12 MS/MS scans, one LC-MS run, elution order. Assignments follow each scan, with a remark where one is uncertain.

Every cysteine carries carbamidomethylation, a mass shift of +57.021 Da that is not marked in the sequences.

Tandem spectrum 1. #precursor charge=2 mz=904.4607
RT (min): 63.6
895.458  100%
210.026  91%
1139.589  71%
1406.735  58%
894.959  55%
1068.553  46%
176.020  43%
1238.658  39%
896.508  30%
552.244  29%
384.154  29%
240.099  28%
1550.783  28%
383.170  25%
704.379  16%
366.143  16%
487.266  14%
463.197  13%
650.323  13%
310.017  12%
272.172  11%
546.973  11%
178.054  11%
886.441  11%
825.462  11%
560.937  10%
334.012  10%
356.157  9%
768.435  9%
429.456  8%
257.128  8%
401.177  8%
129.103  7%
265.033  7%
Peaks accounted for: 272.172 (y2+) | 487.266 (y5+) | 768.435 (y8+) | 825.462 (y9+) | 896.508 (y10+) | 1068.553 (y12+) | 1139.589 (y13+) | 1238.658 (y14+) | 1406.735 (y16+) | 1550.783 (y18+) | 257.128 (b2+) | 401.177 (b4+) | 240.099 (b2-NH3+) | 383.170 (b4-H2O+) | 384.154 (b4-NH3+) | 552.244 (b6-NH3+) | 650.323 (b7-H2O+) | 894.959 (precursor-H2O++) | 895.458 (precursor-NH3++)
Call: QQGSPAVAGDAGPLAGSAPR at M+1 (99%)

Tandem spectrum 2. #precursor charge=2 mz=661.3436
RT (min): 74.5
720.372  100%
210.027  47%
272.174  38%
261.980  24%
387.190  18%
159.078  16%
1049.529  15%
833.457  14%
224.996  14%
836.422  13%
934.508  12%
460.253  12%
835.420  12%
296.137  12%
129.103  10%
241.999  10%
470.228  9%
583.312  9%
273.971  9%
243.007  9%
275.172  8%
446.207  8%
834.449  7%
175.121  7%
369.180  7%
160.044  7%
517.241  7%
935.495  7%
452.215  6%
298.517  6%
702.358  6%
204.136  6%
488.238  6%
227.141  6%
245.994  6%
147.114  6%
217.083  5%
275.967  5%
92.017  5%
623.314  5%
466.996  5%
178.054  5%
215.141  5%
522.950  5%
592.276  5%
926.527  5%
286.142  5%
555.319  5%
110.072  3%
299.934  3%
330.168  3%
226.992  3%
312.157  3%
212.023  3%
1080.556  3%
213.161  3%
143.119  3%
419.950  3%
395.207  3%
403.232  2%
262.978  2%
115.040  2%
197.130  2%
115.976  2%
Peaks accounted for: 147.114 (y1+) | 204.136 (y2+) | 275.172 (y3+) | 403.232 (y4+) | 460.253 (y5+) | 623.314 (y6+) | 312.157 (y6++) | 720.372 (y7+) | 833.457 (y8+) | 934.508 (y9+) | 1049.529 (y10+) | 159.078 (b2+) | 387.190 (b4+) | 488.238 (b5+) | 129.103 (y1-H2O+) | 369.180 (b4-H2O+) | 470.228 (b5-H2O+) | 583.312 (b6-H2O+) | 197.130 (int(TL-H2O)) | 215.141 (int(TL)) | 217.083 (int(DT)) | 286.142 (int(GLD)) | 330.168 (int(LDT)) | 446.207 (int(PYGQ)) | 517.241 (int(PYGQA))
Call: TGLDTLPYGQAGK at M+1 (99%)

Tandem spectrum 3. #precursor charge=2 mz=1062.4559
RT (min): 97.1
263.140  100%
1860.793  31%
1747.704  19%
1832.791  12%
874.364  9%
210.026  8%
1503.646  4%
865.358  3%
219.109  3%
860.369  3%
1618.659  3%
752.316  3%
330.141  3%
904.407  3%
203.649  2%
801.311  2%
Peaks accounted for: 263.140 (y2+) | 330.141 (b4+) | 1503.646 (b18+) | 752.316 (b18++) | 1618.659 (b19+) | 1747.704 (b20+) | 874.364 (b20++) | 1860.793 (b21+) | 860.369 (y18-NH3++) | 801.311 (b19-NH3++) | 865.358 (b20-H2O++) | 1832.791 (a21+)
Call: SGGQGGGGMGGGGSRDLDDEIPF at M+1 (60%)

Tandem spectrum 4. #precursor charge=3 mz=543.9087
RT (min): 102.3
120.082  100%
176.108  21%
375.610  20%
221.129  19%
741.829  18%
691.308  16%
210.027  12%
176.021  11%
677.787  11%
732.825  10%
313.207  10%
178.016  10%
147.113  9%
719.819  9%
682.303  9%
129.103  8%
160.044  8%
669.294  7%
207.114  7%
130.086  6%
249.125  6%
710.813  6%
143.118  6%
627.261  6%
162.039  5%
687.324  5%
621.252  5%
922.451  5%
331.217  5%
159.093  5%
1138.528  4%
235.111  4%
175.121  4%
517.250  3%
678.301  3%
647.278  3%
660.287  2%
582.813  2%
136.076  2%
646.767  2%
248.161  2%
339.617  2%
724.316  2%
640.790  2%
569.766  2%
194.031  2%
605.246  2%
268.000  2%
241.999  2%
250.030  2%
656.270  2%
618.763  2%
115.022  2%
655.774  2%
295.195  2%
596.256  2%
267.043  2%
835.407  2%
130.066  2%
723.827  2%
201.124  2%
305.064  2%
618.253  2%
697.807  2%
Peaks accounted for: 147.113 (y1+) | 248.161 (y2+) | 517.250 (y9++) | 640.790 (y11++) | 691.308 (y12++) | 741.829 (y13++) | 249.125 (b2+) | 129.103 (y1-H2O+) | 130.086 (y1-NH3+) | 682.303 (y12-H2O++) | 732.825 (y13-H2O++) | 221.129 (a2+) | 207.114 (int(SF-CO)) | 235.111 (int(SF)) | 120.082 (imm. F)
Call: FTTSCDIATSFLTK plus a calcium ion in place of two protons (+37.947 Da), site not determined (40%)

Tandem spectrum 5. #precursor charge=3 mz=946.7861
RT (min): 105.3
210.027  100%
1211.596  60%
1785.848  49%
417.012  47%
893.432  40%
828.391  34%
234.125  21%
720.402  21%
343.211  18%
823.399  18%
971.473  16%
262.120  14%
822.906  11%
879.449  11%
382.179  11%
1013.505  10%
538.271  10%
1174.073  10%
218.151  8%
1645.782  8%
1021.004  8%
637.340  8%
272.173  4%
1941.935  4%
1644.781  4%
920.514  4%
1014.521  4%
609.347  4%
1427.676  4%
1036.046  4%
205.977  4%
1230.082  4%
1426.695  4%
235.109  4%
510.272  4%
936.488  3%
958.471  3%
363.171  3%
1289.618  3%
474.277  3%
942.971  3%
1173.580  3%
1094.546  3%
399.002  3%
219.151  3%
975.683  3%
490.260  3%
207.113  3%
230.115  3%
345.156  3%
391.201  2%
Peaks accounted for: 272.173 (y2+) | 343.211 (y3+) | 828.391 (y8+) | 1013.505 (y10+) | 1426.695 (y14+) | 1785.848 (y17+) | 893.432 (y17++) | 942.971 (y18++) | 1941.935 (y19+) | 971.473 (y19++) | 1021.004 (y20++) | 1094.546 (y21++) | 1211.596 (y23++) | 207.113 (int(YA-CO)) | 235.109 (int(YA)) | 382.179 (int(YAF)) | 510.272 (int(KYAF))
Call: CGAKYAFVGVPFDEGNIGKPGSEDAPR (90%)

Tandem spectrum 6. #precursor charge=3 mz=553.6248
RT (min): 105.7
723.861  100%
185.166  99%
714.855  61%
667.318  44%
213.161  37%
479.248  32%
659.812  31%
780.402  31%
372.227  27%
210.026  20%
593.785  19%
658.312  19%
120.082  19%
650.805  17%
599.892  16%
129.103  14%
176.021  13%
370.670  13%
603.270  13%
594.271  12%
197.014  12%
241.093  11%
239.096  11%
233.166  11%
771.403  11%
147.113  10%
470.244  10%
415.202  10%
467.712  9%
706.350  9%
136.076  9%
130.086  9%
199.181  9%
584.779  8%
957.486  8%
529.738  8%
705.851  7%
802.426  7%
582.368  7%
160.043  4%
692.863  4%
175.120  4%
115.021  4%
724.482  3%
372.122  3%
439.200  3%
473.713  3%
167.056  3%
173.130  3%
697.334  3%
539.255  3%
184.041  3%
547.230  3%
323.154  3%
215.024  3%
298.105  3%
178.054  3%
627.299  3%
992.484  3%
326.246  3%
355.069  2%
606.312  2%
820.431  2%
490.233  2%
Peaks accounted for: -
Call: unassigned

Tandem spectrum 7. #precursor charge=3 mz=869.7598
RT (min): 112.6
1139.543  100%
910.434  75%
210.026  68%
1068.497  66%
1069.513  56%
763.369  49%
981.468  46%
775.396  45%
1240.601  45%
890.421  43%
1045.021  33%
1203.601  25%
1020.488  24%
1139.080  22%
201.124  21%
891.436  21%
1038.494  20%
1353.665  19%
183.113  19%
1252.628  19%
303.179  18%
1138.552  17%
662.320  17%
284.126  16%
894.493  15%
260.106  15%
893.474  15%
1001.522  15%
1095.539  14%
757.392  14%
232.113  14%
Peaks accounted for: 303.179 (y2+) | 662.320 (y5+) | 763.369 (y6+) | 910.434 (y7+) | 981.468 (y8+) | 1068.497 (y9+) | 1139.543 (y10+) | 1252.628 (y11+) | 1138.552 (y22++) | 201.124 (b2+) | 775.396 (b8+) | 1240.601 (b13+) | 1353.665 (b14+) | 183.113 (b2-H2O+) | 757.392 (b8-H2O+)
Call: VTESTSGIGEHAALIASAFTETEQR at M+2 (90%)

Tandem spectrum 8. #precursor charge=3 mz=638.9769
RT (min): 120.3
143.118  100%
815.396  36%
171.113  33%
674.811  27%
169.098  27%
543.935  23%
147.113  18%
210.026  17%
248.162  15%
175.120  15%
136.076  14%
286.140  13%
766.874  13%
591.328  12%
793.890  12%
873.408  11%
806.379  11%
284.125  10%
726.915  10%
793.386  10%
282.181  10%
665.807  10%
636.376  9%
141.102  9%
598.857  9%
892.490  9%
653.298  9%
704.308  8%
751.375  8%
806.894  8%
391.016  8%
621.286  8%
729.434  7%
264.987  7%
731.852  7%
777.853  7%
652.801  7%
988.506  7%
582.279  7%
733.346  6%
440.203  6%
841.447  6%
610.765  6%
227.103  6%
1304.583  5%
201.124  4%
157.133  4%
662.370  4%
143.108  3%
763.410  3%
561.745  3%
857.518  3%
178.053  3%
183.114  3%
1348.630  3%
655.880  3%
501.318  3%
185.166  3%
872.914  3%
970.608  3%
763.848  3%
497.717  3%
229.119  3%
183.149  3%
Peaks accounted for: 147.113 (y1+) | 248.162 (y2+) | 636.376 (y6+) | 1348.630 (y12+) | 674.811 (y12++) | 766.874 (y14++) | 815.396 (y15++) | 543.935 (y15+++) | 872.914 (y16++) | 582.279 (y16+++) | 171.113 (b2+) | 286.140 (b3+) | 665.807 (y12-H2O++) | 806.894 (y15-NH3++) | 143.118 (a2+) | 141.102 (int(PA-CO)) | 169.098 (int(PA)) | 183.114 (int(TV-H2O)) | 201.124 (int(TV)) | 229.119 (int(ID)) | 282.181 (int(PAI)) | 284.125 (int(DPA))
Call: GIDPAIPFTVDDAGFLTK + a calcium ion in place of two protons (+37.947 Da) (site open) (40%)

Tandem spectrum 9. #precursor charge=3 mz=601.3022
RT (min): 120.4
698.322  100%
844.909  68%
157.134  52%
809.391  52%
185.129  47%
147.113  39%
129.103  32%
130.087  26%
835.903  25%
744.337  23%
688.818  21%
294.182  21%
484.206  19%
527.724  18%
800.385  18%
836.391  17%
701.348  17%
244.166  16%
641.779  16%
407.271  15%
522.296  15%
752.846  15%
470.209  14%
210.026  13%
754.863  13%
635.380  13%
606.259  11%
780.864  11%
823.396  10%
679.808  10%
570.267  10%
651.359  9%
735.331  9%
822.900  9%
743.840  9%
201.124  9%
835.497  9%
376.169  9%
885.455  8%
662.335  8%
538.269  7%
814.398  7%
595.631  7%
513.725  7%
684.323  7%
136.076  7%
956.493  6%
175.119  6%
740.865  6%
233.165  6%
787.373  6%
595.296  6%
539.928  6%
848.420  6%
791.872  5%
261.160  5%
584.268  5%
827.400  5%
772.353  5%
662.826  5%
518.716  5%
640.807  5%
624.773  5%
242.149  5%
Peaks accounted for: 147.113 (y1+) | 294.182 (y2+) | 407.271 (y3+) | 522.296 (y4+) | 635.380 (y5+) | 835.497 (y7+) | 688.818 (y12++) | 752.846 (y13++) | 809.391 (y14++) | 539.928 (y14+++) | 844.909 (y15++) | 185.129 (b2+) | 129.103 (y1-H2O+) | 130.087 (y1-NH3+) | 679.808 (y12-H2O++) | 743.840 (y13-H2O++) | 744.337 (y13-NH3++) | 800.385 (y14-H2O++) | 835.903 (y15-H2O++) | 836.391 (y15-NH3++) | 157.134 (a2+) | 595.296 (precursor-H2O+++) | 595.631 (precursor-NH3+++) | 201.124 (int(SI)) | 233.165 (int(LF-CO)) | 242.149 (int(LQ)) | 261.160 (int(LF))
Call: IALQGTESESIIDLFK, carrying a calcium ion in place of two protons (+37.947 Da) at an undetermined site (90%)

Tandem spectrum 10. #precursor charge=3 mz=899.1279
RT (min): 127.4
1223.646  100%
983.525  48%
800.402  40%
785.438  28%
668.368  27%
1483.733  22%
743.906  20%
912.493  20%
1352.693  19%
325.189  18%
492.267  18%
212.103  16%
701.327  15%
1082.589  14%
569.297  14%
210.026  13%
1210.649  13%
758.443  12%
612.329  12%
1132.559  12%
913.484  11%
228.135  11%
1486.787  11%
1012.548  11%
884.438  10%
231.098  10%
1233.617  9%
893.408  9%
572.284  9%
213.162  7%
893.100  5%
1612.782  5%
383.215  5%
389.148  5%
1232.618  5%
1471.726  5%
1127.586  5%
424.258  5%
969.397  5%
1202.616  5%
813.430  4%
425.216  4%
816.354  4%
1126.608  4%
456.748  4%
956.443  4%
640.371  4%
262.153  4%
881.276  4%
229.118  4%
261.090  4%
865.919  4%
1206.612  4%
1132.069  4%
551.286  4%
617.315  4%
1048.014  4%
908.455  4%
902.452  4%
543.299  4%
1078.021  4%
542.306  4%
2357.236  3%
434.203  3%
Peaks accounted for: 262.153 (y2+) | 425.216 (y3+) | 572.284 (y4+) | 701.327 (y5+) | 800.402 (y6+) | 1012.548 (y8+) | 1126.608 (y9+) | 1223.646 (y10+) | 612.329 (y10++) | 1352.693 (y11+) | 1483.733 (y12+) | 569.297 (b6+) | 668.368 (b7+) | 912.493 (b9+) | 983.525 (b10+) | 1082.589 (b11+) | 1210.649 (b12+) | 1206.612 (y10-NH3+) | 551.286 (b6-H2O+) | 640.371 (a7+) | 212.103 (int(PN)) | 213.162 (int(LV)) | 228.135 (int(VQ)) | 229.118 (int(VE)) | 261.090 (int(ME)) | 325.189 (int(PNL)) | 389.148 (int(QME)) | 424.258 (int(PNLV)) | 543.299 (int(PFAVQ))
Call: VPGLSDVPFAVQMEPNLVVEFYSR at M+2 (90%)

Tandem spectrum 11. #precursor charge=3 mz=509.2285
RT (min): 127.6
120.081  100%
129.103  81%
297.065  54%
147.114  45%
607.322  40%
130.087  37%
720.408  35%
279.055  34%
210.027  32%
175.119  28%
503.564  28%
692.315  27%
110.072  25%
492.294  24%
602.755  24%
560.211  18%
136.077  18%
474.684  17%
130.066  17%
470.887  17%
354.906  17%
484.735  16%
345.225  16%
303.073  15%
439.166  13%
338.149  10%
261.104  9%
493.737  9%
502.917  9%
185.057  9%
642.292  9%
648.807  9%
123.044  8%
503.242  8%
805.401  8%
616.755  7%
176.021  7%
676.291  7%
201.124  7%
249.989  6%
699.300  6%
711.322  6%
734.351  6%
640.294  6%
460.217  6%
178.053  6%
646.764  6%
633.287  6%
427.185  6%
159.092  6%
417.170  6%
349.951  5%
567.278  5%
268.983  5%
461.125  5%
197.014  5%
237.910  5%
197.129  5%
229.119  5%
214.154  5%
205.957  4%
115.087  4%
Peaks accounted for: 147.114 (y1+) | 493.737 (y8++) | 567.278 (y9++) | 648.807 (y10++) | 470.887 (y11+++) | 129.103 (y1-H2O+) | 130.087 (y1-NH3+) | 642.292 (y5-NH3+) | 484.735 (y8-H2O++) | 640.294 (y10-NH3++) | 120.081 (imm. F) | 136.077 (imm. Y)
Call: DNYFPMVDVLFK, carrying a calcium ion in place of two protons (+37.947 Da) at an undetermined site (40%)

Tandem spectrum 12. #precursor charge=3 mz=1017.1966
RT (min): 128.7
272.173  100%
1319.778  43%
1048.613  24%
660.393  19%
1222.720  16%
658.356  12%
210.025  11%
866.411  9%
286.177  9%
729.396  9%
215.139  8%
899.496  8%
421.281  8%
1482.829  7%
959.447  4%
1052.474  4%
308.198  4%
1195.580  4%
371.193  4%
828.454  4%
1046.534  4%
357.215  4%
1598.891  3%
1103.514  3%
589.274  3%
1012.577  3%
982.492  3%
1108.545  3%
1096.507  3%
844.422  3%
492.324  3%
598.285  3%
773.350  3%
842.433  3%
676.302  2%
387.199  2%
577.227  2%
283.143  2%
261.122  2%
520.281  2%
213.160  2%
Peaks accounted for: 272.173 (y2+) | 387.199 (y3+) | 658.356 (y6+) | 729.396 (y7+) | 828.454 (y8+) | 899.496 (y9+) | 1012.577 (y10+) | 1222.720 (y12+) | 1319.778 (y13+) | 660.393 (y13++) | 1482.829 (y14+) | 215.139 (b2+) | 286.177 (b3+) | 357.215 (b4+) | 520.281 (b5+) | 1096.507 (b10+) | 1195.580 (b11+) | 261.122 (int(PY)) | 308.198 (int(PPI)) | 371.193 (int(AALD)) | 421.281 (int(PPIL)) | 492.324 (int(PPILA))
Call: TIAAYSPYDNVAALDYPPILAVAGLTDPR at M+2 (99%)

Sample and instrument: The sample was digested using trypsin. The measurements were made on Q Exactive.